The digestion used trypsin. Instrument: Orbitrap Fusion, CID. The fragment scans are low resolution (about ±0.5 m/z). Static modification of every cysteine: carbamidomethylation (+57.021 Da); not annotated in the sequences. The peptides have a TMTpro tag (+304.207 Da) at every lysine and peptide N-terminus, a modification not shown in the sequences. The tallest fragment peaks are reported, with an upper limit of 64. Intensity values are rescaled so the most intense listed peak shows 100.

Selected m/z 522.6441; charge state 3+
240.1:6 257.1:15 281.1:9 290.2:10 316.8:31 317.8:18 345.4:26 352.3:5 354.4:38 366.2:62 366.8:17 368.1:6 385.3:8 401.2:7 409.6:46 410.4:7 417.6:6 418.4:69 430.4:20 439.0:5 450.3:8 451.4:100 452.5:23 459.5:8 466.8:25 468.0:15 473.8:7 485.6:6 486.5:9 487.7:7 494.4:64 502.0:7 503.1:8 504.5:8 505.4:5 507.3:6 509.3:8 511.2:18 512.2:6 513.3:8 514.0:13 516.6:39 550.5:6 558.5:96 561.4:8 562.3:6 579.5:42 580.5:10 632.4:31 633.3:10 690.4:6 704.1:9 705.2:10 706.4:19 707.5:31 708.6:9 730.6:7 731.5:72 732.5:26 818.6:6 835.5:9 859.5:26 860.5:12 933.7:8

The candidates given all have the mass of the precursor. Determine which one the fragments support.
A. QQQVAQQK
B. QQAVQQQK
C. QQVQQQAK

Option B. In terms of matched b and y ions, the counts are 9 for A, 13 for B and 3 for C.

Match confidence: high
Peak identities: 290.2 y2^2+, 354.4 y3^2+, 366.2 b4^2+, 418.4 y4^2+, 430.4 b5^2+, 451.4 y1, 452.5 y1 M+1, 494.4 b6^2+, 516.6 precursor-H2O^3+, 558.5 b7^2+, 561.4 b2, 579.5 y2, 580.5 y2 M+1, 632.4 b3, 633.3 b3 M+1, 690.4 y3-NH3, 707.5 y3, 708.6 y3 M+1, 731.5 b4, 732.5 b4 M+1, 818.6 y4-NH3, 835.5 y4, 859.5 b5, 860.5 b5 M+1